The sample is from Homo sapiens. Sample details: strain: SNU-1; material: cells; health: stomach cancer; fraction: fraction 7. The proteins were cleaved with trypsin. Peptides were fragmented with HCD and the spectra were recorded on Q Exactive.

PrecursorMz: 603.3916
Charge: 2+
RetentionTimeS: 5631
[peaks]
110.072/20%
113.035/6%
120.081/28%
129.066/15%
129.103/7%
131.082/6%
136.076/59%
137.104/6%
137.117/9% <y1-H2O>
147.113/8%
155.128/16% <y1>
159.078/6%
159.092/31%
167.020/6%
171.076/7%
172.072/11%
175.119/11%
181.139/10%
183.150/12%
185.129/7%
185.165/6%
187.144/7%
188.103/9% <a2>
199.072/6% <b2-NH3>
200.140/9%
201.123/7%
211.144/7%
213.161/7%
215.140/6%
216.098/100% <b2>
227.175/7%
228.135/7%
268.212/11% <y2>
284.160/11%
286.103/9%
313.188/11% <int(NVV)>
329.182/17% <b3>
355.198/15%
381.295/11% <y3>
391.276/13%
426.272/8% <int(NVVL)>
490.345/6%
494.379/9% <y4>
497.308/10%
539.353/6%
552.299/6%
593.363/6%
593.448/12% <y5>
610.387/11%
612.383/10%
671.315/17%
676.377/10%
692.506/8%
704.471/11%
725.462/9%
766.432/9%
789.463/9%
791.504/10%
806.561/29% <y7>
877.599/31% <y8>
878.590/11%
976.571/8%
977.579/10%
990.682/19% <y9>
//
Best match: TNLANVVLLLK[Label:13C(6)15N(2)] [almost certain]
Modifications: a heavy SILAC label on K11; Monoisotopic mass: 1204.7635 Da; Precursor error: +4.3 ppm; Intensity explained: 36%; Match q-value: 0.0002; From protein: Pre-mRNA-splicing factor ATP-dependent RNA helicase PRP16 (DHX38, Q92620); Residues: 889-899; Protein's organism: Homo sapiens; Measured neutral mass: 1204.769 Da; Order not fixed by the main ion series: T1-N2, N5-V6